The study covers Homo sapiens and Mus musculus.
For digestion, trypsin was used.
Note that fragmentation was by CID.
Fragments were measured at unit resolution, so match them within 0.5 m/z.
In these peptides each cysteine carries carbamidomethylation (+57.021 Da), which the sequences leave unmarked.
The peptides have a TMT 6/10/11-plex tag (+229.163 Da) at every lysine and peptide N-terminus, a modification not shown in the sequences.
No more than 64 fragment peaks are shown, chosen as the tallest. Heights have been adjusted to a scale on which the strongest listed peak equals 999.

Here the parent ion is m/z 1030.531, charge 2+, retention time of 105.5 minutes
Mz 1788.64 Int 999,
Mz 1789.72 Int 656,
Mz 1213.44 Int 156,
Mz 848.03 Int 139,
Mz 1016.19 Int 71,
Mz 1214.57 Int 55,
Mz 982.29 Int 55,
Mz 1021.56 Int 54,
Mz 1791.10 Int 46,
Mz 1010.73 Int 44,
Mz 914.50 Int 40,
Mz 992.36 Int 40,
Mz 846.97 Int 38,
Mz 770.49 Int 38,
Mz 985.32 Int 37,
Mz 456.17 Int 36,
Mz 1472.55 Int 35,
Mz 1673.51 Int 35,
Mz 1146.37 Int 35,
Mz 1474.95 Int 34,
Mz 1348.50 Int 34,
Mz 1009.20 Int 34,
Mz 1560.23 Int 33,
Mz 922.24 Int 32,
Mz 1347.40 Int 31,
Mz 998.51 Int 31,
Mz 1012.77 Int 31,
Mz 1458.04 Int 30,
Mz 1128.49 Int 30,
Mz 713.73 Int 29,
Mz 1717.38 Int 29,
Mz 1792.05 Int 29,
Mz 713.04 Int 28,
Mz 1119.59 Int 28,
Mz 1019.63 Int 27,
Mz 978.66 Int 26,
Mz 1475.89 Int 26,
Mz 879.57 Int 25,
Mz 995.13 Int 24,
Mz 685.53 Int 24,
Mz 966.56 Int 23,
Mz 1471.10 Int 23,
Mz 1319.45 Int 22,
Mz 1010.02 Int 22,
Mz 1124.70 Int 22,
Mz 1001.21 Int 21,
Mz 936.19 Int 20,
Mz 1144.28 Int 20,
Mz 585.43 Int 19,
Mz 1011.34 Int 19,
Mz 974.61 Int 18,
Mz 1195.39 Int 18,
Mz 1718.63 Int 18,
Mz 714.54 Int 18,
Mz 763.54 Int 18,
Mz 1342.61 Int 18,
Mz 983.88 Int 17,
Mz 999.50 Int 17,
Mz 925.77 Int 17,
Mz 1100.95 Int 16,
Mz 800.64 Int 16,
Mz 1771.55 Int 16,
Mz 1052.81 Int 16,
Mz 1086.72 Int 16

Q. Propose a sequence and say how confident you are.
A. LLEGAGGSPSDAFEIDPR (confidence 0.99)

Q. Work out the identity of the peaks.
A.
y_10: 1146.37
y_13: 1347.40
b_2: 456.17
b_6: 770.49
b_8: 914.50
b_9: 1011.34
b_11: 1213.44
b_15: 1673.51
b_16: 1788.64
y_10-H2O: 1128.49
parent-H2O 2+: 1021.56
b_11 M+1: 1214.57
b_16 M+1: 1789.72

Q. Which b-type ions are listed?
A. b2, b6, b8, b9, b11, b15 and b16.

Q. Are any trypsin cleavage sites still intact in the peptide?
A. Zero.